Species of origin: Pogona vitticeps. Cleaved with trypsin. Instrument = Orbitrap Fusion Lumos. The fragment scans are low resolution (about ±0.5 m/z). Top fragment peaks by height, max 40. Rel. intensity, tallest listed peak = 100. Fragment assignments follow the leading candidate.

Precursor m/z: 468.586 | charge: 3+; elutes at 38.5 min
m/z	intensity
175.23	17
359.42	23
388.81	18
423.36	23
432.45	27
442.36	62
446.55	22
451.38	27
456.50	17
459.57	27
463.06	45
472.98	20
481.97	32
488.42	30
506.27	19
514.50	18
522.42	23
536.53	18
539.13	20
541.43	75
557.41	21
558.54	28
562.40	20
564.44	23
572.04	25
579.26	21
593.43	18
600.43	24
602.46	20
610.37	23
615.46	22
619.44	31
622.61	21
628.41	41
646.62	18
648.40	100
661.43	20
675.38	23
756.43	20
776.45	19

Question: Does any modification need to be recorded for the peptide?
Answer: Yes. Modification(s): carbamidomethylation on C8.

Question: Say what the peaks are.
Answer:
175.23 y1+
359.42 y3+
488.42 y4+
648.40 y5+
776.45 y6+
388.81 y6++
432.45 y7++
481.97 y8++
442.36 b4+
541.43 b5+
628.41 b6+
514.50 b9-H2O++
615.46 b11++ or y11-H2O++
463.06 precursor-H2O+++

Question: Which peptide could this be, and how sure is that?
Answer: RGLDVSKC(cam)EIAR - very strong, 99%